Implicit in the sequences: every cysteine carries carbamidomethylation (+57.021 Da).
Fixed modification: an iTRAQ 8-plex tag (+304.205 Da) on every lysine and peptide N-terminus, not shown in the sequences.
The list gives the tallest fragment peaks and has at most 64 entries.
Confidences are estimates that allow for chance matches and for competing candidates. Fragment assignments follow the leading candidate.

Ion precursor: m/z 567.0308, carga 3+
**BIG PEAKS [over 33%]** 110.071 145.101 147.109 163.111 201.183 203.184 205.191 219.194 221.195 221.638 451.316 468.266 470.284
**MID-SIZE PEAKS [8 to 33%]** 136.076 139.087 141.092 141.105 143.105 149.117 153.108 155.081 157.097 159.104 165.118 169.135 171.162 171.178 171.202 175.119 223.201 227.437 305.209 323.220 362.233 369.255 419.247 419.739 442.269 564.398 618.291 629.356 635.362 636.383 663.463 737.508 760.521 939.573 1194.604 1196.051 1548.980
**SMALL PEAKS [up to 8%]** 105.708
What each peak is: y1 451.32, y2 564.40, y3 663.46, y4 760.52, b1 737.51, b1^2 369.26, b3 939.57, b3^2 470.28, intact tag 305.21
Candidate: KSDPVIK (0.95)
Chemical formula: C56[13C]21H135N18[15N]3O20
Theoretical neutral mass: 1698.0808 Da
Error: -6.0 ppm
Explained intensity: 21%
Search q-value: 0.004
Observed mass: 1698.071 Da
Stretches of unproven order: S2-D3

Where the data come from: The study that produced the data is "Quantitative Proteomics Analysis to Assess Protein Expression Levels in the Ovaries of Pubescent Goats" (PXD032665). Species sampled: Capra hircus. The sample: strain: Anhui white goat; material: ovary; itraq mix: prepubertal and pubertal ovaries. Protease for the digest: trypsin. Which instrument? Q Exactive HF.